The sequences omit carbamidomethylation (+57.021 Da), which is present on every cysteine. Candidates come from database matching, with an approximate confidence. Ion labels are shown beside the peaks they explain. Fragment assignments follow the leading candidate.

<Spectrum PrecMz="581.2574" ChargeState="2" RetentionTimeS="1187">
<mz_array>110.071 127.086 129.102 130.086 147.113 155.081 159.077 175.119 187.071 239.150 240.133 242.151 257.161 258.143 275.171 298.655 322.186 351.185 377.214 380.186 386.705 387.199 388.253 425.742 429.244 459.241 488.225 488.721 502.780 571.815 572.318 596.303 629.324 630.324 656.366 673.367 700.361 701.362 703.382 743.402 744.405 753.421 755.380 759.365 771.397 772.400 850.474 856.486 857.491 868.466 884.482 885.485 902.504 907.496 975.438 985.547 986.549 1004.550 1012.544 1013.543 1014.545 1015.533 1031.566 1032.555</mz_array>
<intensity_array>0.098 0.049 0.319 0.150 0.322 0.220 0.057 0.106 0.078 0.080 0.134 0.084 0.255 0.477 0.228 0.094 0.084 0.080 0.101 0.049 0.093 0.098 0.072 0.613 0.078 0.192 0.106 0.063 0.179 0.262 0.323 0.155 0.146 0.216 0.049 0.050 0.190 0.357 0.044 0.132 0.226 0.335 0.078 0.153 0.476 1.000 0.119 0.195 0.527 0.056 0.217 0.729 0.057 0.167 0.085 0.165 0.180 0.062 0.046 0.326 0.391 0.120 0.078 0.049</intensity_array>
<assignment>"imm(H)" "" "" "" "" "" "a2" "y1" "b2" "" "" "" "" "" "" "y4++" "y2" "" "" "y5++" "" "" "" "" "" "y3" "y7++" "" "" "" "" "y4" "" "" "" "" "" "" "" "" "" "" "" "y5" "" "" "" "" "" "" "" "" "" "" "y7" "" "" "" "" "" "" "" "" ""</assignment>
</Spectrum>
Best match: ADSEYHHFR
Certainty: 0.90
Competing matches: none found
Modified residues: none
Chemical formula: C51H68N16O16
Explained intensity: 10%
Backbone bonds with an ion: 6 of 8
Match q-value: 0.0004
Peptide ends: one end was not made by the enzyme
Order taken from the database: A1-D2, S3-E4

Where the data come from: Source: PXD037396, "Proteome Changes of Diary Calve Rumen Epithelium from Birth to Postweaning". This sample is of Bos taurus origin. Sample conditions: strain: Holstein; material: rumen epithelium. Proteins were cut into peptides with trypsin. The mass spectrometer used was Q Exactive HF, with HCD as the fragmentation method.